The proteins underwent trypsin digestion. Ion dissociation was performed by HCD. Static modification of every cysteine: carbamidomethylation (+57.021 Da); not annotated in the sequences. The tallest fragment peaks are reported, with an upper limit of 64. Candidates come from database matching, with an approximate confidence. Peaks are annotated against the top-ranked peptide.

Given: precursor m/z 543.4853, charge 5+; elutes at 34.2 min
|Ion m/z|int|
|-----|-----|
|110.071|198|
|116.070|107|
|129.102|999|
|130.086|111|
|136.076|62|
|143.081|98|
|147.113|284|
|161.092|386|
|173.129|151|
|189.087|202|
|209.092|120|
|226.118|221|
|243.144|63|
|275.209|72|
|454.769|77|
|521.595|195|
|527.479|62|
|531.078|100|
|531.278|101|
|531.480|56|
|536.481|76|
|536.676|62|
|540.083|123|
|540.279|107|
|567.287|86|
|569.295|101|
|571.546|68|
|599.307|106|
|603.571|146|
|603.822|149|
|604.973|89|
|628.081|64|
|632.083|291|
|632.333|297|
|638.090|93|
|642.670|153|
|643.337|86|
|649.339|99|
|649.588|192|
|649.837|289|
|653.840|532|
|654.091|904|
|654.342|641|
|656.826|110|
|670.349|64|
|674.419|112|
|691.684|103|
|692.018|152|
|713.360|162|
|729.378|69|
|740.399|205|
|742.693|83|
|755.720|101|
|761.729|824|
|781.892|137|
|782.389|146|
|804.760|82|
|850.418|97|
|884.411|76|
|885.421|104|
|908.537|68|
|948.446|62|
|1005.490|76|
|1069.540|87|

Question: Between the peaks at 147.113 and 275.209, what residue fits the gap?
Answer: The interval measures 128.096 and matches lysine (K), residue mass 128.095.

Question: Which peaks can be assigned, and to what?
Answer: 147.11 y1 +K | 275.21 y2 +K | 674.42 y6 | 908.54 y8 +PH | 454.77 y8++ | 599.31 y10++ +EC | 656.83 y11++ +D | 713.36 y12++ +L | 781.89 y13++ +H | 521.60 y13+++ | 850.42 y14++ +H | 567.29 y14+++ | 604.97 y15+++ +I | 642.67 y16+++ +I | 691.68 y17+++ +M(+15.99) | 729.38 y18+++ +L | 761.73 y19+++ +P | 189.09 b2 +TS | 129.10 y1-H2O | 130.09 y1-NH3 | 161.09 a2 | 540.08 precursor-NH3^5 | 110.07 imm(H) | 540.28 precursor-NH3^5 iso1 | 692.02 y17+++ iso1 | 782.39 y13++ iso1

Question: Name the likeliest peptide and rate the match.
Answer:
- TSNKPLM(+15.99)IIHHLDECPHSQALKK: 99%

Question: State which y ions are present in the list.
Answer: y1, y2, y6, y8, y10, y11, y12, y13, y14, y15, y16, y17, y18 and y19.